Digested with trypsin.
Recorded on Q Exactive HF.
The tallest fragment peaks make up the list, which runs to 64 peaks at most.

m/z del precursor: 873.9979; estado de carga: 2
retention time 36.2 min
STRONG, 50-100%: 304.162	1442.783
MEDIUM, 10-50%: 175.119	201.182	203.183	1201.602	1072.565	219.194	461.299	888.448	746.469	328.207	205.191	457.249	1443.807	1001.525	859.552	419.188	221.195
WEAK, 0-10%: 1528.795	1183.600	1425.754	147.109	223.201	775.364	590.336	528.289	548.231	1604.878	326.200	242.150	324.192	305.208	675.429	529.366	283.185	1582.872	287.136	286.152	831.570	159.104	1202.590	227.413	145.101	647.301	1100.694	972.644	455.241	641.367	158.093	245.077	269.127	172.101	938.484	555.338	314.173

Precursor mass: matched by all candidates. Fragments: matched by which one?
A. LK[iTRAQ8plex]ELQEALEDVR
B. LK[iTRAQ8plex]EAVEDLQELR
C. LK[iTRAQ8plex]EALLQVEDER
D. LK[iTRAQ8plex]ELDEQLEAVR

C
Ion types: b and y; matched: 4 for A, 6 for B, 15 for C and 4 for D.

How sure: 0.99
Assignments: 158.093 [y1-17], 175.119 [y1], 242.150 [internal LQ], 245.077 [internal ED], 286.152 [y2-18], 287.136 [y2-17], 304.162 [y2], 314.173 [internal EAL], 419.188 [y3], 529.366 [b2-17], 548.231 [y4], 647.301 [y5], 675.429 [b3], 746.469 [b4], 775.364 [y6], 859.552 [b5], 888.448 [y7], 972.644 [b6], 1001.525 [y8], 1072.565 [y9], 1100.694 [b7], 1183.600 [y10-18], 1201.602 [y10]